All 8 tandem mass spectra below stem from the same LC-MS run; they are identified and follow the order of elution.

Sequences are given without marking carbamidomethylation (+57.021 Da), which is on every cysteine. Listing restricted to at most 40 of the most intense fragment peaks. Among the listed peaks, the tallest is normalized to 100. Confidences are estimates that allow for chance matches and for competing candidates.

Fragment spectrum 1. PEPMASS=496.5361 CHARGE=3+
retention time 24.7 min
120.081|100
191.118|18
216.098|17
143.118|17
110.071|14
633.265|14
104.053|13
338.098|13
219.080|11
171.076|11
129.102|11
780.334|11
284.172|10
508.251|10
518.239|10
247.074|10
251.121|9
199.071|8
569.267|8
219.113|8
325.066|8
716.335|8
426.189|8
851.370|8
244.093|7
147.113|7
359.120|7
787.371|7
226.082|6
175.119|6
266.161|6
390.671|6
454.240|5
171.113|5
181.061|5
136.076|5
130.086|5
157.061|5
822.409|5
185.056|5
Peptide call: NEDMFAFDSM(ox)HK
Estimated probability: 99%
Assignments: 104.05: Imm-M, 110.07: Imm-H, 120.08: Imm-F, 129.10: y1-18, 130.09: y1-17, 147.11: y1, 191.12: internal FA-28, 216.10: a2, 219.08: internal DM-28, 219.11: internal FA, 226.08: b2-18, 244.09: b2, 247.07: internal DM, 266.16: y2-18, 284.17: y2, 359.12: b3, 390.67: y6^2+, 426.19: y7^2+, 454.24: y4-64, 518.24: y4, 569.27: y5-64, 633.27: y5, 716.34: y6-64, 780.33: y6, 787.37: y7-64, 851.37: y7

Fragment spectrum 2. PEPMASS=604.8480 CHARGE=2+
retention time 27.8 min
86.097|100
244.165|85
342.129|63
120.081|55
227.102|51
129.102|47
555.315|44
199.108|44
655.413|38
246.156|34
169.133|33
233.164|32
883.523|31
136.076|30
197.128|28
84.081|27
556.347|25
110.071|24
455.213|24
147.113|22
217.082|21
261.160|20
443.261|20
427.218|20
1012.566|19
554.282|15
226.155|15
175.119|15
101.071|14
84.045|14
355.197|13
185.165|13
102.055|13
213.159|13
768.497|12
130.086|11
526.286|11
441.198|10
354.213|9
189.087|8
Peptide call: VPEDIVLAQPK
Estimated probability: 99%
Assignments: 84.05: Imm-E-18, 84.08: Imm-K-17, 86.10: Imm-L/I, 101.07: Imm-Q, 102.06: Imm-E, 129.10: y1-18, 130.09: y1-17, 147.11: y1, 169.13: a2, 185.17: internal IV-28, 197.13: b2, 199.11: internal PE-28, 213.16: internal IV, 226.16: y2-18, 227.10: internal PE, 244.17: y2, 342.13: internal PED, 354.21: y3-18, 355.20: y3-17, 441.20: b4, 443.26: y4, 455.21: internal PEDI, 526.29: a5, 554.28: b5, 555.32: y10^2+, 556.35: y5, 655.41: y6, 768.50: y7, 883.52: y8, 1012.57: y9

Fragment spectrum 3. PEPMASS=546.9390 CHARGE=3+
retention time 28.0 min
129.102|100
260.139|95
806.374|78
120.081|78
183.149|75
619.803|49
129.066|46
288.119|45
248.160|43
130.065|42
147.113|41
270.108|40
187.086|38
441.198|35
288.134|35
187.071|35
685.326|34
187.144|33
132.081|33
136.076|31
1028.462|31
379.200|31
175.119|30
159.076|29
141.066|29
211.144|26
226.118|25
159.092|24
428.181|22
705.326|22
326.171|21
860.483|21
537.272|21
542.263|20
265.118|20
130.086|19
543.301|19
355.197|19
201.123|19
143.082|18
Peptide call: ADTLPLDDIADNHTK
Estimated probability: 99%
Assignments: 129.10: y1-18, 130.09: y1-17, 147.11: y1, 159.08: a2, 187.07: b2, 248.16: y2, 270.11: b3-18, 288.12: b3, 326.17: internal PLD, 441.20: internal PLDD, 619.80: y11^2+, 685.33: y6, 1028.46: y9

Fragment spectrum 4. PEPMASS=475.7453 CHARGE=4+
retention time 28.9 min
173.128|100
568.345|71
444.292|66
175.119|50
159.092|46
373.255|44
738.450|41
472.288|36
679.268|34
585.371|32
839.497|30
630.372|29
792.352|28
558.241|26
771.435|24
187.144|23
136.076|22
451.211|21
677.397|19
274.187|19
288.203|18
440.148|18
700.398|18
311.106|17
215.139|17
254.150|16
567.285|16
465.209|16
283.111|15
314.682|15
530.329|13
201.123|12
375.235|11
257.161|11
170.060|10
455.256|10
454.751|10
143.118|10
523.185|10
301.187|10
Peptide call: SLYERDDLHADLPSIR
Estimated probability: 99%
Assignments: 136.08: Imm-Y, 173.13: a2, 175.12: y1, 201.12: b2, 288.20: y2, 375.24: y3, 454.75: y8^2+, 455.26: y4-17, 472.29: y4, 567.29: y14^3+, 568.35: y5-17, 585.37: y5, 700.40: y6, 771.44: y7
Probably mixed in: M(ox)YETEQWAVVR [z=3] - 274.19: y2, 311.11: b2, 373.26: y3, 440.15: b3, 444.29: y4, 630.37: y5

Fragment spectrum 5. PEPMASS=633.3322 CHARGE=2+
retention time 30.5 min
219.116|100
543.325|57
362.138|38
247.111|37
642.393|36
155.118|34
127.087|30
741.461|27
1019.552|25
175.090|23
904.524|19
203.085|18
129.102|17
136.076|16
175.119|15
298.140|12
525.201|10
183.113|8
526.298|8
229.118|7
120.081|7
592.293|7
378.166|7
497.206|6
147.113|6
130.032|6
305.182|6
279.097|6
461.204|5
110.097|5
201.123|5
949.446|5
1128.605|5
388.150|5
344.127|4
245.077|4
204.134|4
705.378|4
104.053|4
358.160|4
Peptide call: M(ox)VDYVVPTGIR
Estimated probability: 99%
Assignments: 104.05: Imm-M, 136.08: Imm-Y, 175.12: y1, 183.11: b2-64, 219.12: a2, 247.11: b2, 279.10: internal DY, 298.14: b3-64, 344.13: b3-18, 362.14: b3, 378.17: internal VDY, 461.20: b4-64, 497.21: a4, 525.20: b4, 526.30: y5-17, 543.33: y5, 642.39: y6, 741.46: y7, 904.52: y8, 1019.55: y9

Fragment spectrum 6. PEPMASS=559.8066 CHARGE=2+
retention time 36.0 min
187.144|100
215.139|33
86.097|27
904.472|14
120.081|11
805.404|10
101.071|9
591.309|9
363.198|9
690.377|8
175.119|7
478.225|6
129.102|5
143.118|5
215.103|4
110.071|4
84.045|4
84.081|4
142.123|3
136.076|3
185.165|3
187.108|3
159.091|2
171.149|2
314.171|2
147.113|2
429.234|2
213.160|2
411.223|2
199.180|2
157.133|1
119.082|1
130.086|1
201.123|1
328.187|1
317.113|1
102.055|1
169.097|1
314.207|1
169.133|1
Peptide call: TIVDVLDSTR
Estimated probability: 99%
Assignments: 86.10: Imm-L/I, 175.12: y1, 185.17: internal IV-28, 187.11: internal VD-28, 187.14: a2, 213.16: internal IV, 215.10: internal VD, 215.14: b2, 314.17: internal VDV, 314.21: b3, 328.19: internal IVD, 363.20: y3, 411.22: b4-18, 429.23: b4, 478.23: y4, 591.31: y5, 690.38: y6, 805.40: y7, 904.47: y8

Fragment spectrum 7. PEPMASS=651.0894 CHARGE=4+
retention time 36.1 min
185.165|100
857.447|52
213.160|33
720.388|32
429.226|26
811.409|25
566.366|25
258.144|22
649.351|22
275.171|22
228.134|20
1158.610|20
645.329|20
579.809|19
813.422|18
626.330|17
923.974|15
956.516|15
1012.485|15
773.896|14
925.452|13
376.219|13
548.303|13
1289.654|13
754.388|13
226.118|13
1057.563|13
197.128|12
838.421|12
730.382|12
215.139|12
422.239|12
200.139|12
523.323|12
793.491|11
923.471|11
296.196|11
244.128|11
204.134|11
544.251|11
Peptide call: VLNDKWGIESGLMTTVHATTATQK
Estimated probability: 99%
Assignments: 185.17: a2, 213.16: b2, 228.13: internal LN, 244.13: internal DK, 258.14: y2-17, 275.17: y2, 376.22: y3, 429.23: y8^2+, 544.25: internal NDKW, 548.30: y5, 579.81: y11^2+, 645.33: y12^2+, 649.35: y6, 720.39: y7, 730.38: y14^2+, 773.90: y15^2+, 813.42: b7, 838.42: y16^2+, 857.45: y8, 923.47: y18^2+, 923.97: y18^2+ 13C, 956.52: y9, 1057.56: y10, 1158.61: y11, 1289.65: y12
Probably mixed in: AKAPVVVQFSNGGAGFFAGK [z=3] - 200.14: b2, 204.13: y2, 422.24: y4, 566.37: b6, 626.33: y6, 754.39: y8, 793.49: b8, 811.41: y9, 925.45: y10, 1012.49: y11

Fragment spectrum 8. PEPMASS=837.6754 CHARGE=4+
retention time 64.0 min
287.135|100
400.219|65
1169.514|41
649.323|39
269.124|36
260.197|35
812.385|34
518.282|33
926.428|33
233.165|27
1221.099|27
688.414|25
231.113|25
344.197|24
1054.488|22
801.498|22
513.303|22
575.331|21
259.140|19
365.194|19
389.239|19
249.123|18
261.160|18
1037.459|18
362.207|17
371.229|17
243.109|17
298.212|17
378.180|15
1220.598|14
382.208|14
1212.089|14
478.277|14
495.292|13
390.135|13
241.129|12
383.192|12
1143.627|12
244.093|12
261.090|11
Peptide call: NTALLFTFPLINHLINNNQDQNYMEEIK
Estimated probability: 90%
Assignments: 231.11: internal FT-18, 233.17: internal LF-28, 243.11: internal NQ, 244.09: internal QD, 249.12: internal FT, 259.14: a3, 260.20: y2, 261.09: internal ME, 261.16: internal LF, 269.12: b3-18, 287.14: b3, 298.21: internal ALL, 344.20: internal LFT-18, 362.21: internal LFT, 365.19: internal INH, 371.23: y3-18, 382.21: b4-18, 383.19: b4-17, 389.24: y3, 390.14: internal MEE, 400.22: b4, 478.28: internal LINH, 495.29: b5-18, 513.30: b5, 518.28: y4, 575.33: internal PLINH, 649.32: y5, 688.41: internal PLINHL, 812.39: y6, 926.43: y7, 1037.46: y8-17, 1054.49: y8, 1169.51: y9, 1212.09: y20-17^2+, 1220.60: y20^2+, 1221.10: y20^2+ 13C

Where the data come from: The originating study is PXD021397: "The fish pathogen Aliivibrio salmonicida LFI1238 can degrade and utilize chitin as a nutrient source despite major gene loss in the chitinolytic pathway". The biological material was derived from Aliivibrio salmonicida LFI1238. Sample conditions: strain: LFI1238; medium: minimal medium with 1% beta-chitin as sole carbon source; time: mid-exponential phase. Protease used: trypsin. Instrument = Q Exactive; fragmentation = HCD.